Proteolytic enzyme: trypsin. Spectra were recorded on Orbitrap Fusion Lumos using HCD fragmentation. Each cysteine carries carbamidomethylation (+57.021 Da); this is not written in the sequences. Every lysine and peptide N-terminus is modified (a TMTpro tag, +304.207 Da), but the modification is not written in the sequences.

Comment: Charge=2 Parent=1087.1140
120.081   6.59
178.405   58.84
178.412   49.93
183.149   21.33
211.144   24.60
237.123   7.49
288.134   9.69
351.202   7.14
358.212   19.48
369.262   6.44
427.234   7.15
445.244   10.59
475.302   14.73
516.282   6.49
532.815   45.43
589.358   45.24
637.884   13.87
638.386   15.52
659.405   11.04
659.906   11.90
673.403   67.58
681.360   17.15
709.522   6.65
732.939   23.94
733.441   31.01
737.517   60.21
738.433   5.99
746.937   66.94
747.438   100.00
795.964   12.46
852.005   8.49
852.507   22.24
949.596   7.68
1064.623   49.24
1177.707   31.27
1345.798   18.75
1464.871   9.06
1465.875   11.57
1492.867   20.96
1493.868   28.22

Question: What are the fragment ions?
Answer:
237.12: y2
681.36: y6
737.52: b1
949.60: b3
1064.62: b4
1177.71: b5
1345.80: b7
673.40: b7^2
1492.87: b8
746.94: b8^2
852.01: b10^2
709.52: a1
1464.87: a8
358.21: internal-FPL
445.24: internal-PLFS
516.28: internal-PLFSA
120.08: imm(F)
747.44: b8^2 iso1
1465.88: a8 iso1
1493.87: b8 iso1

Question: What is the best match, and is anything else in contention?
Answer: KPDDLPAFPLFSAF
Confidence: very strong, 99%

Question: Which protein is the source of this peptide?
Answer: Choline transporter-like protein 2 (SLC44A2, Q8IWA5), residues 481 to 494.

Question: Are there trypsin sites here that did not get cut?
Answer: Count: 0.